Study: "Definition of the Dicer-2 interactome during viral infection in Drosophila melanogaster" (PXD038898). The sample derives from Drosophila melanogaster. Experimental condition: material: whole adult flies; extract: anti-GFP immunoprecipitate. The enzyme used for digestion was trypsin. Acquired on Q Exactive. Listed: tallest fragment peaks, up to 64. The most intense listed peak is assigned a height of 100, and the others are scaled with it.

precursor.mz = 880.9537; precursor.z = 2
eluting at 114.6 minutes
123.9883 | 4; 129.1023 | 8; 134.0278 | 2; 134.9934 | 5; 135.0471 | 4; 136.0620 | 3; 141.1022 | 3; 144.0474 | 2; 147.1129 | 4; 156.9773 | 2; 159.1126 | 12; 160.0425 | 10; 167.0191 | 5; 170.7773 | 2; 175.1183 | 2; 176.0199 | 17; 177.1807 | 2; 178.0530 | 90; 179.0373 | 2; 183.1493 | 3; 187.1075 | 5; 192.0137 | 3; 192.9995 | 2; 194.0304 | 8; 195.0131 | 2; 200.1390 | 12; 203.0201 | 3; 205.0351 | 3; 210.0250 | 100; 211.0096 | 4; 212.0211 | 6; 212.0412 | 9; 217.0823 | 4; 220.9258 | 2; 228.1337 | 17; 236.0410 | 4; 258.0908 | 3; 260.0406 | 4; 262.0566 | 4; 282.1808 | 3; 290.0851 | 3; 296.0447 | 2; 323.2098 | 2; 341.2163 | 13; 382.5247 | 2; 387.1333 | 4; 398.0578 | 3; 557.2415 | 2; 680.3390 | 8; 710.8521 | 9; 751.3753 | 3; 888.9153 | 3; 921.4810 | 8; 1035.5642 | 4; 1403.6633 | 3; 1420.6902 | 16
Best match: NLLPC[Carbamidomethyl]ELGLAGQNAYK
How sure: 0.90
Calculated mass: 1759.8927 Da
Precursor mass error: +0.1 ppm
Backbone bonds with an ion: 6 of 15
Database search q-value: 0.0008
Taxon: Drosophila melanogaster
Neutral mass: 1759.893 Da
Stretches of unproven order: N1-L2, P4-L7, G8-L9, G11-Y15
Peak assignments: 147.1129: y1 | 680.3390: y6 | 751.3753: y7 | 921.4810: y9 | 1420.6902: y13 | 710.8521: y13 2+ | 228.1337: b2 | 341.2163: b3 | 129.1023: y1-H2O | 1403.6633: y13-NH3 | 323.2098: b3-H2O | 200.1390: a2 | 387.1333: internal PC[Carbamidomethyl]E | 557.2415: internal PC[Carbamidomethyl]ELG